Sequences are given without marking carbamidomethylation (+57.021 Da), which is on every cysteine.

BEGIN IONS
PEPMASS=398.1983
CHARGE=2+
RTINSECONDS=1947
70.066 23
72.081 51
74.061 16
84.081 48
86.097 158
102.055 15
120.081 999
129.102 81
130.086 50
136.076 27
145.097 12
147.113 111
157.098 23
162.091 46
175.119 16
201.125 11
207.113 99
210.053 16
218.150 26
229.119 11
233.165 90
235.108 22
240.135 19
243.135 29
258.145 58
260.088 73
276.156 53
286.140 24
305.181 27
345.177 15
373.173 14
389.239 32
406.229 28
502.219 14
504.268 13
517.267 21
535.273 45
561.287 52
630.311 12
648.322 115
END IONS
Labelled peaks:
mz,ion
147.113,y1 +K
276.156,y2 +E
389.239,y3 +L
504.268,y4 +D
561.287,y5 +G
648.322,y6 +S
235.108,b2 +FS
129.102,y1-H2O
130.086,y1-NH3
258.145,y2-H2O
630.311,y6-H2O
207.113,a2
201.125,int. DL-CO
229.119,int. DL
243.135,int. LE
260.088,int. SGD
286.140,int. GDL
373.173,int. SGDL
84.081,immonium K-NH3
86.097,immonium L/I
102.055,immonium E
120.081,immonium F
Potential peptides:
1. FSGDLEK (99%)
Modified residues: none
Matched intensity: 80%
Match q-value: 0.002
From protein: Annexin (nex-1, G5EEA8)
Location: 70-76
Order not shown by the fragments: none

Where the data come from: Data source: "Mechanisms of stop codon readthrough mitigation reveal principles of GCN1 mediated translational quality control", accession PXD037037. The study covers Caenorhabditis elegans and Homo sapiens. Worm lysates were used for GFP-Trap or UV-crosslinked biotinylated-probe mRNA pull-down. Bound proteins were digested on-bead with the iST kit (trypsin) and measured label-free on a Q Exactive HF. Cleavage enzyme: trypsin. Mass spectrometer Q Exactive HF, fragmentation HCD.